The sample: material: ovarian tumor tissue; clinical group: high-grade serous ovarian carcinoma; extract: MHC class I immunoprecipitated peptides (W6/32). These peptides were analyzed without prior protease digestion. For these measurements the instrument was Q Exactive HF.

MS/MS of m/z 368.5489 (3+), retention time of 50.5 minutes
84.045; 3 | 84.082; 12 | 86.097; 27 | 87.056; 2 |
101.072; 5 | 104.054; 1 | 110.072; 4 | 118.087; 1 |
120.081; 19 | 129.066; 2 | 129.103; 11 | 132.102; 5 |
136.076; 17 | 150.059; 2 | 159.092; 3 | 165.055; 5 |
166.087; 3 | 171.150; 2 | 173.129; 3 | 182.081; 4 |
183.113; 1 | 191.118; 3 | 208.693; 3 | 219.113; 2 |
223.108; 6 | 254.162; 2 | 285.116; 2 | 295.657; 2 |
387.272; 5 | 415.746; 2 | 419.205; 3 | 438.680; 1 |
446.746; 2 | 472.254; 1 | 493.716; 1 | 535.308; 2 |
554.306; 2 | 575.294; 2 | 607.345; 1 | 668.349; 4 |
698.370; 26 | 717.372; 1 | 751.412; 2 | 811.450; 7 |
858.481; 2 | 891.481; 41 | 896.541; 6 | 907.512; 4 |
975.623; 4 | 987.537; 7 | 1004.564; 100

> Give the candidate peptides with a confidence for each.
{"VPRNSYVRL": "secure"}

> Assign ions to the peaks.
86.097: immonium L/I
87.056: immonium N
132.102: y1
136.076: immonium Y
254.162: int. PR
387.272: y3
554.306: b5
717.372: b6
751.412: y6
907.512: y7
987.537: y8-NH3
1004.564: y8

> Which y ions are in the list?
y1, y3, y6, y7 and y8.

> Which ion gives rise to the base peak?
m/z 1004.564 is labelled y8, which refers to the last 8 residues (PRNSYVRL), charge 1+.